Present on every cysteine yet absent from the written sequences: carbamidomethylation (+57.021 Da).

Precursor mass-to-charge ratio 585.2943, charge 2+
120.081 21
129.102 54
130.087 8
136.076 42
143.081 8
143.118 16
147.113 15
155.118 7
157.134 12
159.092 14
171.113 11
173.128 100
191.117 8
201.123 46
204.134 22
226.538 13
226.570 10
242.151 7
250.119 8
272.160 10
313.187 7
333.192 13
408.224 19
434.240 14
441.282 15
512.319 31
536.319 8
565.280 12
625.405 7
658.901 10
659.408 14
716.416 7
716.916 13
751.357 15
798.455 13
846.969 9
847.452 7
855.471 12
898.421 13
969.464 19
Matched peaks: y1 +K 147.113 | y2 +W 333.192 | y3 +T 434.240 | y4 +M 565.280 | y5 +W 751.357 | y6 +F 898.421 | y7 +A 969.464 | b2 +SL 201.123 | b3 +A 272.160 | y1-H2O 129.102 | y1-NH3 130.087 | a2 173.128 | imm(F) 120.081 | imm(W) 159.092
Best candidate: SLAFWMTWK
Reliability: 0.99
Close rivals: none
Mods: none | Chemical formula: C58H80N12O12S | Calculated monoisotopic mass: 1168.5739 Da | Precursor mass error: +0.1 ppm | Matched intensity: 51% | Bonds covered: 7 of 8 | Measured neutral mass: 1168.574 Da | Cleavage: one end was not made by the enzyme | Stretches of unproven order: S1-L2

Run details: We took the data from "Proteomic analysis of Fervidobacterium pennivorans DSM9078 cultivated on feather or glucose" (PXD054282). Taxon: Fervidobacterium pennivorans DSM 9078. Sample conditions: strain: DSM 9078; genome: CP003260. The digest was prepared with trypsin. The mass spectrometer used for acquisition was Orbitrap Exploris 480.